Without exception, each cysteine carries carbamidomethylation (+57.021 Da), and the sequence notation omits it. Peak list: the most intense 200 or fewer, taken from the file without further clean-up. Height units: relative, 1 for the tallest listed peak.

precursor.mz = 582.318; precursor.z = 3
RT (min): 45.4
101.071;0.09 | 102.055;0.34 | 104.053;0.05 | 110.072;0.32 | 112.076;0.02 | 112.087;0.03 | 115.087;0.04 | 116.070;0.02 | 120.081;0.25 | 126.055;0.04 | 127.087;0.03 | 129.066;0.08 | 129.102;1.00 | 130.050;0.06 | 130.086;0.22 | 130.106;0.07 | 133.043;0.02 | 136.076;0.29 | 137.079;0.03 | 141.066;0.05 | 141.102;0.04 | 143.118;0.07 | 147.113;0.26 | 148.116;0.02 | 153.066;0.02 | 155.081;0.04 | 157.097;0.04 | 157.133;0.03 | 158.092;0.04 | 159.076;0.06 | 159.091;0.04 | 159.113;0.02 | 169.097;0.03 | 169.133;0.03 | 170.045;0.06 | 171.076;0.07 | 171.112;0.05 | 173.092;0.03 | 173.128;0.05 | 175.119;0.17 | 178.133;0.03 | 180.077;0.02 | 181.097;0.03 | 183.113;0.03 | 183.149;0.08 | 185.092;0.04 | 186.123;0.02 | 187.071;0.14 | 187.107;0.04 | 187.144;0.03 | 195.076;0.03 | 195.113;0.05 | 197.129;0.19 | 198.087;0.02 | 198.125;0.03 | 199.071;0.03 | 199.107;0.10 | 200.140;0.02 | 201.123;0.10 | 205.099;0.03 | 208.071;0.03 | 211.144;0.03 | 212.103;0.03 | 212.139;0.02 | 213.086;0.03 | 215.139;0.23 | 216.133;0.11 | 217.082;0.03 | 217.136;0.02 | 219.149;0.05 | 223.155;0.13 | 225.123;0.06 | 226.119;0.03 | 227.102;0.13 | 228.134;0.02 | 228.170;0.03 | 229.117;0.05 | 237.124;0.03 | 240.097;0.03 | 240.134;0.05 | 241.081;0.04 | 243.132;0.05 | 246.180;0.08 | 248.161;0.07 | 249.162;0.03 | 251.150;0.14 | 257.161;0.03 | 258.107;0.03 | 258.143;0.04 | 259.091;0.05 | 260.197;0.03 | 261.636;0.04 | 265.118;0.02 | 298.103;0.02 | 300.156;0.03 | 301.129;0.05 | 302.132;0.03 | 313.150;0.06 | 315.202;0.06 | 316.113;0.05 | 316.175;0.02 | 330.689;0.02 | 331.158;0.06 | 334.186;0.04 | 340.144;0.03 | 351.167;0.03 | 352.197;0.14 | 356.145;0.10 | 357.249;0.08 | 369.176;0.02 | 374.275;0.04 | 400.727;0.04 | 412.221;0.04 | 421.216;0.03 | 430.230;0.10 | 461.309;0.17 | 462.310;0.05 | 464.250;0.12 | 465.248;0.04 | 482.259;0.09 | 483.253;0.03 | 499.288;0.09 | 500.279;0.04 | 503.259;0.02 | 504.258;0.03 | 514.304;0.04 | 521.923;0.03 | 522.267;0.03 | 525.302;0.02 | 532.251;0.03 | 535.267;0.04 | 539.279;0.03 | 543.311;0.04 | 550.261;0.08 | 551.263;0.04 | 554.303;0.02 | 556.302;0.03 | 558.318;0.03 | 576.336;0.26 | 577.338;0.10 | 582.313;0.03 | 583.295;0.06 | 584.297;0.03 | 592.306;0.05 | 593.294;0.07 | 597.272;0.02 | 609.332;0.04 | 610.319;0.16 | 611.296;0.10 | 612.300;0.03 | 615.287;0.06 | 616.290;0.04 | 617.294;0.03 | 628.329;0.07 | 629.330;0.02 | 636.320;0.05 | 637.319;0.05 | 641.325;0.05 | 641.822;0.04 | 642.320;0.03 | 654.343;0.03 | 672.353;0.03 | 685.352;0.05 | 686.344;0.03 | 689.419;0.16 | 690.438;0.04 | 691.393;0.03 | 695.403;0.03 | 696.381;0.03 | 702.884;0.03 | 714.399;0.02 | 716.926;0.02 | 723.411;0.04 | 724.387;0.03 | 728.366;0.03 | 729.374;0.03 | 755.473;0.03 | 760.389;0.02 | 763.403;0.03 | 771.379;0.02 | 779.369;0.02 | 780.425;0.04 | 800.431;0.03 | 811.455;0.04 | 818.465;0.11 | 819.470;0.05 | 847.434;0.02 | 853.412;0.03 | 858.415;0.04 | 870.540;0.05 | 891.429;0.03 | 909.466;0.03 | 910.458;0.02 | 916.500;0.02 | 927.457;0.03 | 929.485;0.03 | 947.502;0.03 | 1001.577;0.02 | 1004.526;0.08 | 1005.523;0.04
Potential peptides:
* ELKEQLGEEIDSKVK 99%
Protein's organism: Homo sapiens
Observed mass: 1743.932 Da
Identified fragments:
- y1-18, 129.10
- a1, 102.06
- y5, 576.34
- y1, 147.11
- a2, 215.14
- y1-17, 130.09
- y4, 461.31
- y6, 689.42
- b5-18, 610.32
- b8^2+, 464.25
- y7, 818.47
- int(DSKV), 430.23
- y5 13C, 577.34
- b5-17, 611.30
- imm. Q, 101.07
- b4-18, 482.26
- int(LKEQ), 499.29
- y3-17, 357.25
- y9, 1004.53
- y2, 246.18
- y1-18 13C, 130.11
- b5, 628.33
- int(DSK-18), 313.15
- b2-18, 225.12
- int(SKV), 315.20
- int(DSK), 331.16
- y4 13C, 462.31
- y7 13C, 819.47
- b2, 243.13
- int(GEE), 316.11
- y8-18^2+, 465.25
- b6-18, 723.41
- b7-18, 780.43
- y7-18^2+, 400.73
- y9 13C, 1005.52
- y3, 374.28
- b4, 500.28
- b6-17, 724.39
- parent^3+, 582.31
- b5-17 13C, 612.30
- y8, 947.50
- int(LGE), 300.16
- y8-18, 929.49
- b8-18, 909.47
- y5-18, 558.32
- y2-18, 228.17
- b12^2+, 686.34
- y1 13C, 148.12
- int(GEE-18), 298.10
- b8-17, 910.46
- b5 13C, 629.33

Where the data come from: Sampled organism(s): Homo sapiens. Experimental condition: material: peripheral blood mononuclear cells; treatment: inflammatory stimulation plus dexamethasone; extract: nuclear proteins; method: Q Exactive LC-MS/MS. Proteins were digested with trypsin. Note that fragmentation was by HCD.